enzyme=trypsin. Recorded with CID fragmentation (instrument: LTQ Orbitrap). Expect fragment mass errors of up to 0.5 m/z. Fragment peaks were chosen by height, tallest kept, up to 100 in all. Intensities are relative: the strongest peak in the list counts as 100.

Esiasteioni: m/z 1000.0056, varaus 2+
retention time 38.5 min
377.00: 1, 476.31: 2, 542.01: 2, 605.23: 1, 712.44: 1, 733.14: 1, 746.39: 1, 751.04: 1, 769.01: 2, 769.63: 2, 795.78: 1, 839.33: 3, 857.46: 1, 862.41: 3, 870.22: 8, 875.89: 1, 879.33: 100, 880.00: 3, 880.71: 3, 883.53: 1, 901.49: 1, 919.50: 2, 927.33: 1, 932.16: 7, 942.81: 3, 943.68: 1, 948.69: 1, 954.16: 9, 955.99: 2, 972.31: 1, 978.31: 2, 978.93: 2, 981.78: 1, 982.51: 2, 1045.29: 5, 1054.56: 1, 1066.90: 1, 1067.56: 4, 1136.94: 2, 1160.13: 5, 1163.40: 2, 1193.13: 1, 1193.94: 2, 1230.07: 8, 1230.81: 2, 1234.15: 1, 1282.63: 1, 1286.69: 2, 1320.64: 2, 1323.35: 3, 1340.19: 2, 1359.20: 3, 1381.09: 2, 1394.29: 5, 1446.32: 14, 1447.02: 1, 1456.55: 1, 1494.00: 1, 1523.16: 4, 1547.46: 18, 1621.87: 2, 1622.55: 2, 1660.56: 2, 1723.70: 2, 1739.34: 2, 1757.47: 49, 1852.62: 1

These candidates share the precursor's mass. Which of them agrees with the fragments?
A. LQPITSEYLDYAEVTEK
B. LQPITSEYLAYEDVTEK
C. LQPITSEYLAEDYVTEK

Answer: A

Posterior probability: 0.99
Fragment ions: b7 (769.01), y7 (839.33), y15-H2O++ (870.22), y15++ (879.33), b8 (932.16), y8 (954.16), b9 (1045.29), b10 (1160.13), b11 (1323.35), y11 (1359.20), b12 (1394.29), y12 (1446.32), y13 (1547.46), y15 (1757.47)